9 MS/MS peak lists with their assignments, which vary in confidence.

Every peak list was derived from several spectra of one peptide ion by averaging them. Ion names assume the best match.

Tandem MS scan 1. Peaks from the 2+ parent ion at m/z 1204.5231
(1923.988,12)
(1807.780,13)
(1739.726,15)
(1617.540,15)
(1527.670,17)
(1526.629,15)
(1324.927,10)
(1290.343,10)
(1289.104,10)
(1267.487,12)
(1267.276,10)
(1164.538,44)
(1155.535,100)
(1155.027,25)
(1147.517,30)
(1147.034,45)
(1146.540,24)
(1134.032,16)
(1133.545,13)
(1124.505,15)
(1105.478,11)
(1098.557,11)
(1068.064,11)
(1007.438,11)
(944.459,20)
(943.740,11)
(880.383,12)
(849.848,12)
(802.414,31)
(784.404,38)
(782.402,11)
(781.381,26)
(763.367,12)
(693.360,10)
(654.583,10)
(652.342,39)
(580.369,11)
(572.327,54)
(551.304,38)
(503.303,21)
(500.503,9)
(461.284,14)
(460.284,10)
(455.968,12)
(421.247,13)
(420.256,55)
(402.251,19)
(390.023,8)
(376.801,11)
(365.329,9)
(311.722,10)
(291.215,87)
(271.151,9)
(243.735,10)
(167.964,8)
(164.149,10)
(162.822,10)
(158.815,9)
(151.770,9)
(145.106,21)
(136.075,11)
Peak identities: 291.215 [y(1)]; 420.256 [y(2)]; 551.304 [y(3)]; 652.342 [y(4)]; 781.381 [y(5)]; 944.459 [y(6)]; 1526.629 [y(11)]; 503.303 [b(3)]; 402.251 [y(2)-H2O]; 763.367 [y(5)-H2O]; 1807.780 [y(14)-H3PO4]; 572.327 [b(4)-H3PO4]; 784.404 [b(6)-H3PO4]; 880.383 [b(14)-H3PO4++]; 1155.535 [parent-H3PO4++]; 136.075 [imm(Y)]; 145.106 [cleaved tag]
Proposed peptide: [+144.1021]-TTRS[+79.9663]PDTSAYC[+57.0215]YETMEK[+144.1021] [85%] / [+144.1021]-TTRSPDTS[+79.9663]AYC[+57.0215]YETMEK[+144.1021] [5%]
Elemental formula: C92[13C]6H155N24[15N]2O38PS2; Cleavages seen: 8 of 16

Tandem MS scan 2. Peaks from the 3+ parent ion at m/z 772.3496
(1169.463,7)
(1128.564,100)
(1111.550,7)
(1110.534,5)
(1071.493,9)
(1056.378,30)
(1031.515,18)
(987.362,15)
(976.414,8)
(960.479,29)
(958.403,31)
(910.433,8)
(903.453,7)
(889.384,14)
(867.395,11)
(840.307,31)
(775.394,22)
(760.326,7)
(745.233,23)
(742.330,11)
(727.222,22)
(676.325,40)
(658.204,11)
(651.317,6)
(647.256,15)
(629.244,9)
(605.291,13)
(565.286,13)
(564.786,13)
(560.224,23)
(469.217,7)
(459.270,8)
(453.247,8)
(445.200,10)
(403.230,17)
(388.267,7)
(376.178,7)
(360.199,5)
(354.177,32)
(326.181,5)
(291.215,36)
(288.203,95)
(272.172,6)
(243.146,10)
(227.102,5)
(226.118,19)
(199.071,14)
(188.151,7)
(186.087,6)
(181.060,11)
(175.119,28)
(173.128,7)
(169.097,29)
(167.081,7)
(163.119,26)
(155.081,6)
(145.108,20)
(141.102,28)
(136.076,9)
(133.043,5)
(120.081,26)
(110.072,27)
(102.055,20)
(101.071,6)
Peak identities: 175.119 [y(1)]; 288.203 [y(2)]; 403.230 [y(3)]; 605.291 [y(5)]; 676.325 [y(6)]; 775.394 [y(7)]; 903.453 [y(8)]; 960.479 [y(9)]; 1031.515 [y(10)]; 1128.564 [y(11)]; 564.786 [y(11)++]; 376.178 [b(2)]; 658.204 [b(4)]; 745.233 [b(5)]; 987.362 [b(7)]; 445.200 [b(3)-H3PO4]; 560.224 [b(4)-H3PO4]; 647.256 [b(5)-H3PO4]; 727.222 [b(5)-H2O]; 840.307 [b(6)-H2O]; 889.384 [b(7)-H3PO4]; 976.414 [b(8)-H3PO4]; 1056.378 [b(8)-H2O]; 1169.463 [b(9)-H2O]; 188.151 [a(1)]; 141.102 [PA-CO internal]; 169.097 [PA internal]; 186.087 [GQ internal]; 226.118 [PAG internal]; 354.177 [PAGQ internal]; 453.247 [PAGQV internal]; 101.071 [imm(Q)]; 102.055 [imm(E)]; 133.043 [imm(C(cam))]; 145.108 [cleaved tag]; 565.286 [y(11)++ iso1]
Proposed peptide: [+144.1021]-AC[+57.0215]S[+79.9663]DSLESIPAGQVASDDLR [99%]
Elemental formula: C88[13C]3H152N26[15N]O39PS; Cleavages seen: 14 of 19

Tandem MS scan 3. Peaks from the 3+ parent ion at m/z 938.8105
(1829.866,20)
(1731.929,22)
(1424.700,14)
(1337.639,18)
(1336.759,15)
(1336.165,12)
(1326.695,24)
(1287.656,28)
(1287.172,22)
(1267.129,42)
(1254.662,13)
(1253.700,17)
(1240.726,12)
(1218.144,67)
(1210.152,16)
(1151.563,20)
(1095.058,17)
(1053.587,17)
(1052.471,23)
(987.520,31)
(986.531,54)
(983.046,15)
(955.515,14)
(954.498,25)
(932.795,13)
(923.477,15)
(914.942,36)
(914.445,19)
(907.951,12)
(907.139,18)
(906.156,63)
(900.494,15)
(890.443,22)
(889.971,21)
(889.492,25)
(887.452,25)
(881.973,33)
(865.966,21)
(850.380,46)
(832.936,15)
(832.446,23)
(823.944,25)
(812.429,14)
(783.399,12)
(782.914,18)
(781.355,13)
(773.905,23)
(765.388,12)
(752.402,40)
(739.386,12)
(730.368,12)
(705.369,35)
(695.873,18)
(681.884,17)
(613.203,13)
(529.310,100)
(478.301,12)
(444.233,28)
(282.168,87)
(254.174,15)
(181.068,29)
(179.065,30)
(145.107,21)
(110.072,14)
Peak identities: 529.310 [y(5)]; 850.380 [y(8)]; 1052.471 [y(10)]; 1151.563 [y(11)]; 1337.639 [y(13)]; 1424.700 [y(14)]; 781.355 [y(15)++]; 914.942 [y(18)++]; 1267.129 [y(25)++]; 282.168 [b(1)]; 478.301 [b(3)]; 887.452 [b(7)]; 444.233 [b(7)++]; 986.531 [b(8)]; 1253.700 [b(11)]; 695.873 [b(12)++]; 739.386 [b(13)++]; 782.914 [b(14)++]; 832.446 [b(15)++]; 881.973 [b(16)++]; 983.046 [b(18)++]; 752.402 [y(8)-H3PO4]; 954.498 [y(10)-H3PO4]; 1053.587 [y(11)-H3PO4]; 1326.695 [y(14)-H3PO4]; 865.966 [y(18)-H3PO4++]; 1218.144 [y(25)-H3PO4++]; 730.368 [b(13)-H2O++]; 773.905 [b(14)-H2O++]; 823.944 [b(15)-NH3++]; 923.477 [b(17)-H2O++]; 254.174 [a(1)]; 906.156 [parent-H3PO4+++]; 932.795 [parent-H2O+++]; 110.072 [imm(H)]; 145.107 [cleaved tag]; 832.936 [b(15)++ iso1]; 955.515 [y(10)-H3PO4 iso1]; 987.520 [b(8) iso1]
Proposed peptide: [+144.1021]-HPVGSHQVPGLHSSVVTTPGS[+79.9663]PSLGR [90%]
Elemental formula: C116[13C]3H193N37[15N]O39P; Cleavages seen: 12 of 25

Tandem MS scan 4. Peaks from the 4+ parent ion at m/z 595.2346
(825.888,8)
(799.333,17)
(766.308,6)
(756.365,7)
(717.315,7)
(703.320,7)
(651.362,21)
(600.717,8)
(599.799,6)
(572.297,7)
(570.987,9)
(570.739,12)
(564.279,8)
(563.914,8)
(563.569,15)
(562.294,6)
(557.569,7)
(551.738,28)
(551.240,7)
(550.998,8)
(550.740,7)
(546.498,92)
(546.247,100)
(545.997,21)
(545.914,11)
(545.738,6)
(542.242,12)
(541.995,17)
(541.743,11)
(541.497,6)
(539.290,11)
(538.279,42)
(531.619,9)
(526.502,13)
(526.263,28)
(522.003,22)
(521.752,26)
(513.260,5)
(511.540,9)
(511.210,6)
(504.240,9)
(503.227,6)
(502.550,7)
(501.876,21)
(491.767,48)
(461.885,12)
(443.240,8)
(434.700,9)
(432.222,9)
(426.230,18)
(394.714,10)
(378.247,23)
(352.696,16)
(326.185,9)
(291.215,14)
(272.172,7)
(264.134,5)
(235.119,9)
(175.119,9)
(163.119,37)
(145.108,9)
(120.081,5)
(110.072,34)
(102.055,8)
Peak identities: 291.215 [y(1)]; 378.247 [y(2)]; 538.279 [y(3)]; 651.362 [y(4)]; 326.185 [y(4)++]; 394.714 [y(5)++]; 443.240 [y(6)++]; 491.767 [y(7)++]; 461.885 [y(10)+++]; 432.222 [b(3)]; 570.739 [parent-H3PO4++++]; 102.055 [imm(E)]; 110.072 [imm(H)]; 145.108 [cleaved tag]; 539.290 [y(3) iso1]; 570.987 [parent-H3PO4++++ iso1]
Proposed peptide: [+144.1021]-GTEDGS[+79.9663]GS[+79.9663]PHS[+79.9663]PPHLC[+57.0215]SK[+144.1021] [95%]
Elemental formula: C83[13C]6H143N26[15N]2O40P3S; Cleavages seen: 9 of 17

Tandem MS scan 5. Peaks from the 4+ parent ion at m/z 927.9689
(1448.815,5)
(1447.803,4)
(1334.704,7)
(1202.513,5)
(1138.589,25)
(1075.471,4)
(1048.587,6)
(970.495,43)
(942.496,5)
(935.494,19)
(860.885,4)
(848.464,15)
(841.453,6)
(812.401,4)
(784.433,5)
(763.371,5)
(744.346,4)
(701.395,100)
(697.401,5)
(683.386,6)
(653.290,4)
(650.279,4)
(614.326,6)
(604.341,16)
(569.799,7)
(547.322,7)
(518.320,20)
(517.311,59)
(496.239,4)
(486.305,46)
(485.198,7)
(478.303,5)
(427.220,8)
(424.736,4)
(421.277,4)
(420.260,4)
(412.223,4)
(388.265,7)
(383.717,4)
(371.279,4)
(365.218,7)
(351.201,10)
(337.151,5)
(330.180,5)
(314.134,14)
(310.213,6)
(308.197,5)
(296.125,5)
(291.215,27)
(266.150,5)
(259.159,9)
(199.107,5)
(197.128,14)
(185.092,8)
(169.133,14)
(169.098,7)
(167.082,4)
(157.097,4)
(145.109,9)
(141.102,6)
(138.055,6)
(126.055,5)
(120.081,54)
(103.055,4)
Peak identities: 291.215 [y(1)]; 420.260 [y(2)]; 517.311 [y(3)]; 259.159 [y(3)++]; 604.341 [y(4)]; 701.395 [y(5)]; 351.201 [y(5)++]; 848.464 [y(6)]; 424.736 [y(6)++]; 935.494 [y(7)]; 1048.587 [y(8)]; 371.279 [b(2)]; 486.305 [b(3)]; 697.401 [b(5)]; 784.433 [b(6)]; 841.453 [b(7)]; 970.495 [b(8)]; 1138.589 [b(10)]; 1334.704 [b(12)]; 1447.803 [b(13)]; 683.386 [y(5)-H2O]; 942.496 [a(8)]; 141.102 [PA-CO internal]; 157.097 [PS-CO internal]; 167.082 [PS-H2O internal]; 169.098 [PA internal]; 169.133 [PV-CO internal]; 185.092 [PS internal]; 197.128 [PV internal]; 199.107 [PT internal]; 266.150 [PAP internal]; 296.125 [PTD-H2O internal]; 310.213 [PVL internal]; 314.134 [PTD internal]; 365.218 [PAPV internal]; 427.220 [PTDL internal]; 478.303 [PAPVL internal]; 485.198 [PNSGE internal]; 120.081 [imm(F)]; 145.109 [cleaved tag]; 518.320 [y(3) iso1]; 1448.815 [b(13) iso1]
Proposed peptide: [+144.1021]-ILDPNSGEPAPVLSS[+79.9663]PTPTDLSTFLSFPSPEK[+144.1021] [55%] / [+144.1021]-ILDPNSGEPAPVLSSPT[+79.9663]PTDLSTFLSFPSPEK[+144.1021] [20%] / [+144.1021]-ILDPNSGEPAPVLS[+79.9663]SPTPTDLSTFLSFPSPEK[+144.1021] [10%] / [+144.1021]-ILDPNSGEPAPVLSSPTPT[+79.9663]DLSTFLSFPSPEK[+144.1021] [5%]

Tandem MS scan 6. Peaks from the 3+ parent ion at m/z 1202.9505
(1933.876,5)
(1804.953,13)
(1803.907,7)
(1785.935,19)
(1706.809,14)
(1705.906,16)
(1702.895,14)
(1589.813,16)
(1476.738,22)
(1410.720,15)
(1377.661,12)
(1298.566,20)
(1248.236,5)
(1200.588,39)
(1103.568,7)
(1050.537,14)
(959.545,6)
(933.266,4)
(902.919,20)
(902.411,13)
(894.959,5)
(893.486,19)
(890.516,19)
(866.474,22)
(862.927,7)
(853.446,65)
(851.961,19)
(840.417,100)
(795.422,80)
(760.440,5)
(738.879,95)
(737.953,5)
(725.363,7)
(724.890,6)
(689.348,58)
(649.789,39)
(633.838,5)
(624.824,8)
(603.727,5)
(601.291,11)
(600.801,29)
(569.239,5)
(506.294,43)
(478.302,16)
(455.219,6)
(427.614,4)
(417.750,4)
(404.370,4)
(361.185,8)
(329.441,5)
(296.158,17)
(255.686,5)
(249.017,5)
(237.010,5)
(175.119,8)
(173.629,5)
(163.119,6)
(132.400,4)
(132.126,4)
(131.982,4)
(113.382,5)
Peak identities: 175.119 [y(1)]; 840.417 [y(8)]; 1298.566 [y(12)]; 649.789 [y(12)++]; 1706.809 [y(16)]; 902.411 [y(17)++]; 890.516 [b(6)]; 1050.537 [b(7)]; 624.824 [b(9)++]; 1377.661 [b(10)]; 689.348 [b(10)++]; 1476.738 [b(11)]; 738.879 [b(11)++]; 1589.813 [b(12)]; 795.422 [b(12)++]; 1702.895 [b(13)]; 851.961 [b(13)++]; 725.363 [y(7)-H2O]; 455.219 [y(9)-H3PO4++]; 1103.568 [y(11)-H3PO4]; 1200.588 [y(12)-H3PO4]; 600.801 [y(12)-H3PO4++]; 1410.720 [y(14)-H3PO4]; 1705.906 [y(17)-H3PO4]; 853.446 [y(17)-H3PO4++]; 1785.935 [b(14)-H2O]; 893.486 [b(14)-H2O++]; 1803.907 [parent++]; 296.158 [TPP internal]; 506.294 [PPTPL internal]; 902.919 [y(17)++ iso1]
Proposed peptide: [+144.1021]-SGSELK[+144.1021]C[+57.0215]PTEVLLTPPTPLPPPS[+79.9663]PPPASTDR [95%]
Elemental formula: C151[13C]6H257N38[15N]2O52PS; Cleavages seen: 12 of 30

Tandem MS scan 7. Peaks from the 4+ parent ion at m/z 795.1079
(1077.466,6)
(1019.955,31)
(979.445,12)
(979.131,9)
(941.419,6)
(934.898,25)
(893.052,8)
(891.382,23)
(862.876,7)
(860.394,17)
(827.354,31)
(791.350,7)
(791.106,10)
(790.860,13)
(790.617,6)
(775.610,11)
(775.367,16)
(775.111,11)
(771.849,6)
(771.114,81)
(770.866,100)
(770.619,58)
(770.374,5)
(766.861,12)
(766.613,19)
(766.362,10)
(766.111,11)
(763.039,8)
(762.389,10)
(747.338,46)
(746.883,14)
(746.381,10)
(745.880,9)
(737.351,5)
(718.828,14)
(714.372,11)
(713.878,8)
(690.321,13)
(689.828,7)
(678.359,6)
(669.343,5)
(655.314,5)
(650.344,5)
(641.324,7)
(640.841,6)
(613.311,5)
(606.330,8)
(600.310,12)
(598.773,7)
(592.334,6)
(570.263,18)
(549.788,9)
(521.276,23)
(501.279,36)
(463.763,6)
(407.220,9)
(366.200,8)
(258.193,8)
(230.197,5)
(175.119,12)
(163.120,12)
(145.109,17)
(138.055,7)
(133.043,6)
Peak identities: 175.119 [y(1)]; 366.200 [y(8)++]; 690.321 [y(16)++]; 718.828 [y(17)++]; 747.338 [y(18)++]; 827.354 [y(19)++]; 862.876 [y(20)++]; 891.382 [y(21)++]; 934.898 [y(22)++]; 1019.955 [y(24)++]; 1077.466 [y(25)++]; 893.052 [y(29)+++]; 258.193 [b(1)]; 501.279 [b(3)]; 570.263 [b(8)++]; 598.773 [b(9)++]; 655.314 [b(10)++]; 613.311 [y(7)-NH3]; 407.220 [b(6)-H3PO4++]; 463.763 [b(7)-H3PO4++]; 521.276 [b(8)-H3PO4++]; 549.788 [b(9)-H3PO4++]; 606.330 [b(10)-H3PO4++]; 689.828 [b(11)-H2O++]; 678.359 [b(12)-H3PO4++]; 713.878 [b(13)-H3PO4++]; 230.197 [a(1)]; 770.619 [parent-H3PO4++++]; 133.043 [imm(C(cam))]; 145.109 [cleaved tag]; 714.372 [b(13)-H3PO4++ iso1]; 770.866 [parent-H3PO4++++ iso1]; 771.114 [parent-H3PO4++++ iso2]
Proposed peptide: [+144.1021]-LQDS[+79.9663]RSLDGLSGAC[+57.0215]GGGGSSSSGETGAGGGRR [45%] / [+144.1021]-LQDSRS[+79.9663]LDGLSGAC[+57.0215]GGGGSSSSGETGAGGGRR [45%]

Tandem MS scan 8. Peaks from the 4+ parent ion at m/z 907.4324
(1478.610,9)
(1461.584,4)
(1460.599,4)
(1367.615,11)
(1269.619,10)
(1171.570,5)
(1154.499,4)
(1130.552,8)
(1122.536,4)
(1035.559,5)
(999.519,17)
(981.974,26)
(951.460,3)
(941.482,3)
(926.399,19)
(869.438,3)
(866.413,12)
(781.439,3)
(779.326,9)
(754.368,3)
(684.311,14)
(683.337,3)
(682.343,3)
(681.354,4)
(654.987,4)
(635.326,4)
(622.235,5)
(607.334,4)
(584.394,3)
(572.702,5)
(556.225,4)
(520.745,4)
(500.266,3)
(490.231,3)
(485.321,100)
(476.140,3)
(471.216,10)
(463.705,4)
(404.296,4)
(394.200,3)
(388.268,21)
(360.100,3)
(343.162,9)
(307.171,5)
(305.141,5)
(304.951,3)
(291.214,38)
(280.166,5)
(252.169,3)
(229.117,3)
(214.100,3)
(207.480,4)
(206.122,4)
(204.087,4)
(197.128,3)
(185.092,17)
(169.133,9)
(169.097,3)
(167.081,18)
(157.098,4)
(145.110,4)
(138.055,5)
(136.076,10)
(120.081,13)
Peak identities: 291.214 [y(1)]; 388.268 [y(2)]; 485.321 [y(3)]; 584.394 [y(4)]; 981.974 [y(16)++]; 654.987 [y(16)+++]; 1130.552 [y(19)++]; 305.141 [b(1)]; 779.326 [b(5)]; 926.399 [b(6)]; 1154.499 [b(8)]; 1367.615 [b(10)]; 1171.570 [y(20)-NH3++]; 471.216 [b(3)-H3PO4]; 681.354 [b(5)-H3PO4]; 1269.619 [b(10)-H3PO4]; 157.098 [PS-CO internal]; 167.081 [PS-H2O internal]; 169.133 [VP-CO internal]; 185.092 [PS internal]; 197.128 [VP internal]; 229.117 [LD internal]; 343.162 [LDN internal]; 360.100 [EDD internal]; 490.231 [FLDN internal]; 556.225 [PVEDD internal]; 120.081 [imm(F)]; 145.110 [cleaved tag]
Proposed peptide: [+144.1021]-C[+57.0215]PS[+79.9663]PLFLDNVPSIPVEDDENQNNHSVPPK[+144.1021] [90%]
Elemental formula: C149[13C]6H241N40[15N]2O54PS; Cleavages seen: 10 of 28

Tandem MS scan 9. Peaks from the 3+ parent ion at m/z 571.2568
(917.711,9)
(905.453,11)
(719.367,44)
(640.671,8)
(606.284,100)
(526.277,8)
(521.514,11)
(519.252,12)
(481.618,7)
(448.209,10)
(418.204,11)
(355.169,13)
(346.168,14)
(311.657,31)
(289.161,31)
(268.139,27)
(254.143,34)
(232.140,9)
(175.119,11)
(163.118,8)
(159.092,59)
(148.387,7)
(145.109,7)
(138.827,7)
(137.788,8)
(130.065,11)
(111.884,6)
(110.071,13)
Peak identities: 175.119 [y(1)]; 232.140 [y(2)]; 289.161 [y(3)]; 418.204 [y(4)]; 519.252 [y(5)]; 606.284 [y(6)]; 719.367 [y(7)]; 905.453 [y(8)]; 268.139 [b(4)-H3PO4++]; 311.657 [b(5)-H3PO4++]; 355.169 [b(6)-H3PO4++]; 448.209 [b(7)-H3PO4++]; 110.071 [imm(H)]; 159.092 [imm(W)]; 145.109 [cleaved tag]
Proposed peptide: [+144.1021]-S[+79.9663]PSHSSWLSTEGGR [80%] / [+144.1021]-SPS[+79.9663]HSSWLSTEGGR [15%]

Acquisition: organism=Mus musculus. Ion dissociation was performed by HCD.